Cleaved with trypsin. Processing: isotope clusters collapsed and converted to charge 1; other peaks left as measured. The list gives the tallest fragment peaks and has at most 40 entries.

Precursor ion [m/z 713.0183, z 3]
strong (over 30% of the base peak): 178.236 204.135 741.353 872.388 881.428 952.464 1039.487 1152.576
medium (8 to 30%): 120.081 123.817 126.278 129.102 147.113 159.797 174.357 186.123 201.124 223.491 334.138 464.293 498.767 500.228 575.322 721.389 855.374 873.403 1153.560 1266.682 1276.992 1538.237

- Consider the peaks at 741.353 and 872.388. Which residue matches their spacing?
  Measured gap 131.035 versus residue mass 131.040: a match to methionine (M).

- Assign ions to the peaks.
  147.113 y1+ +K, 204.135 y2+ +G, 464.293 y4+ +FL, 721.389 y6+ +EQ, 881.428 y7+ +C(cam), 952.464 y8+ +A, 1039.487 y9+ +S, 1152.576 y10+ +L, 741.353 b7+, 872.388 b8+ +M, 129.102 y1-H2O+, 186.123 y2-H2O+, 575.322 y5-NH3+, 855.374 b8-NH3+, 201.124 LS internal, 120.081 imm F

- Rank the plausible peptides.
  IQGQNAEMLLSAC(cam)EQFLGK
Confidence: secure, 99%